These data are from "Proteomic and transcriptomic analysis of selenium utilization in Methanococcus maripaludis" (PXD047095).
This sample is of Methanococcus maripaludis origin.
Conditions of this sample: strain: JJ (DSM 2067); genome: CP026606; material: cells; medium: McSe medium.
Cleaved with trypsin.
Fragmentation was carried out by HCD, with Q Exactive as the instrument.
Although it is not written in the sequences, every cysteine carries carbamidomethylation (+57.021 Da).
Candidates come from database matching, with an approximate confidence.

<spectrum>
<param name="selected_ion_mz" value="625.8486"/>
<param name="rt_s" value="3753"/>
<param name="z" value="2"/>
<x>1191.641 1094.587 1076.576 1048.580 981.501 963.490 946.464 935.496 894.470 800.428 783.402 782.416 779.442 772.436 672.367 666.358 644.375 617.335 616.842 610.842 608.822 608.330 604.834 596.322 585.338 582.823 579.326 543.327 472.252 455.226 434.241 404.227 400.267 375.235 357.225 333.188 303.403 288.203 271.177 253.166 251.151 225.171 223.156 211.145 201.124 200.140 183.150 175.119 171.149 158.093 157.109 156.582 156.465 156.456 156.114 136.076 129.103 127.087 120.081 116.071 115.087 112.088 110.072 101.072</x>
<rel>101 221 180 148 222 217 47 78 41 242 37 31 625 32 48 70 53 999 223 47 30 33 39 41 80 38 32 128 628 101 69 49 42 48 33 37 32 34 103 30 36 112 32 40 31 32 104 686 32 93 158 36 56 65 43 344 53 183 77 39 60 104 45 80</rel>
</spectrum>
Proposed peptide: RLSDISQYLR
Estimated probability: 0.99
Next best: none
Chemical formula: C54H91N17O17
Mass error: +3.8 ppm
Cleavages seen: 9 of 9
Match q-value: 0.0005
Species: Methanococcus maripaludis
Matched peaks: 175.119 (y1), 288.203 (y2), 579.326 (y4), 666.358 (y5), 779.442 (y6), 894.470 (y7), 981.501 (y8), 1094.587 (y9), 357.225 (b3), 472.252 (b4), 585.338 (b5), 672.367 (b6), 800.428 (b7), 963.490 (b8), 1076.576 (b9), 157.109 (y1-H2O), 158.093 (y1-NH3), 271.177 (y2-NH3), 434.241 (y3-NH3), 253.166 (b2-NH3), 455.226 (b4-NH3), 782.416 (b7-H2O), 783.402 (b7-NH3), 946.464 (b8-NH3), 644.375 (a6), 772.436 (a7), 935.496 (a8), 1048.580 (a9), 616.842 (prec-H2O++), 617.335 (prec-NH3++), 201.124 (int(LS)), 101.072 (immonium Q), 112.088 (immonium R-NH3), 136.076 (immonium Y)